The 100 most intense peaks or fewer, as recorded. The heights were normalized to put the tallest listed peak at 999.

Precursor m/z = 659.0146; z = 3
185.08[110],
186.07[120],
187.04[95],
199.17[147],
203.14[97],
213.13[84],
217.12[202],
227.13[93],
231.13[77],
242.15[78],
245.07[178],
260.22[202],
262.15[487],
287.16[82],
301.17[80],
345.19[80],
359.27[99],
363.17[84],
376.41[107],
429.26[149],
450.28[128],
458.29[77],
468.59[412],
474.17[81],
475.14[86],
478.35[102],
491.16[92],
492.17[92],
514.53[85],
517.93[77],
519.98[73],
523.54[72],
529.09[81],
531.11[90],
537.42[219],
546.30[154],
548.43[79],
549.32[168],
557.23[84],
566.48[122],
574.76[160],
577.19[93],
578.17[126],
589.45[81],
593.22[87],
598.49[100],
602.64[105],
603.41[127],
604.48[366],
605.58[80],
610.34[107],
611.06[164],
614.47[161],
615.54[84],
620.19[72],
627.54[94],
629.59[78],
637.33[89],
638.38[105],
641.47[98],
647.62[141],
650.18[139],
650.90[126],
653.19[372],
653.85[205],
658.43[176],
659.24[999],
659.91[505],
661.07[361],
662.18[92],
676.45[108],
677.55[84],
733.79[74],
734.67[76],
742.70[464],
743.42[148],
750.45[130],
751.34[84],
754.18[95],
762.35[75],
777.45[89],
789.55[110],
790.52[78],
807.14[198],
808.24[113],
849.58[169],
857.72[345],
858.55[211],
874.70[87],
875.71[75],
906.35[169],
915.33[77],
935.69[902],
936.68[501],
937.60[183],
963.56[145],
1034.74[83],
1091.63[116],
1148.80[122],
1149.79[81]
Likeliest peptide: FNTEYTANVPSHGVVVLK (99%)
Formula: C90H139N23O27
Theoretical neutral mass: 1974.0211 Da
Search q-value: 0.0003
Protein: Alpha-galactosidase (Ccel_1597, B8I2F6)
Position in protein: 375-392
Observed mass: 1974.022 Da
Stretches of unproven order: F1-N2, Y5-A7, P10-H12
Peak labels:
y2: 260.22
b2: 262.15
b3-H2O: 345.19
y3: 359.27
b3: 363.17
y4: 458.29
y9++: 468.59
b4: 492.17
y10++: 517.93
y5: 557.23
y12++ or y17+++: 610.34
y6: 614.47
y6 iso1: 615.54
b5-H2O: 637.33
precursor-H2O+++: 653.19
y14++: 742.70
y15++: 807.14
y16++: 857.72
b17++: 915.33
y9: 935.69
y9 iso1: 936.68
y10: 1034.74
y11: 1148.80
y11 iso1: 1149.79

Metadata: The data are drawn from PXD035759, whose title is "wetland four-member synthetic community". Conditions of this sample: organism: Ruminiclostridium cellulolyticum + Desulfovibrio vulgaris + Methanospirillum hungatei + Methanosaeta concilii; strain: H10 + Hildenborough + JF-1 + GP6; material: cells (quad-culture cell pellet); medium: modified VM medium with 10 g/L cellulose. Digestion was done with trypsin. Acquired on LTQ Orbitrap Elite with HCD. Fragments were measured at unit resolution, so match them within 0.5 m/z.